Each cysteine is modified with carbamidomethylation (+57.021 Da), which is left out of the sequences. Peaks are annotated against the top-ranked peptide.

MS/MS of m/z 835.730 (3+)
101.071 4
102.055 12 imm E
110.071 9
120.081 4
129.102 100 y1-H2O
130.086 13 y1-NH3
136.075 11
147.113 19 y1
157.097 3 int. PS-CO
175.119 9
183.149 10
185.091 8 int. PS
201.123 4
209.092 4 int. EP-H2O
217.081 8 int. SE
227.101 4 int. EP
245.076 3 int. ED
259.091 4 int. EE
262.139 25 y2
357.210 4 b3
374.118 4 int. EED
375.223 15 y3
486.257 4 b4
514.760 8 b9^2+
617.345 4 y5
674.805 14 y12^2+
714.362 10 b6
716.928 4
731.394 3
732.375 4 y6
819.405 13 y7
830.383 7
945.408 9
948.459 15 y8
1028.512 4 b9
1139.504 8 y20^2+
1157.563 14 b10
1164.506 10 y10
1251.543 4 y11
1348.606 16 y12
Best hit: KVEEDLKADEPSSEESDLEIDK - 99%
PTMs: none | Calculated monoisotopic mass: 2504.1654 Da | Bond coverage: 15 of 21

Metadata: The sample was taken from Homo sapiens. Experimental condition: run type: fraction series; material: post-mortem brain tissue; clinical group: dementia; fraction: ERLIC fraction 17. For these spectra the fragmentation method was HCD.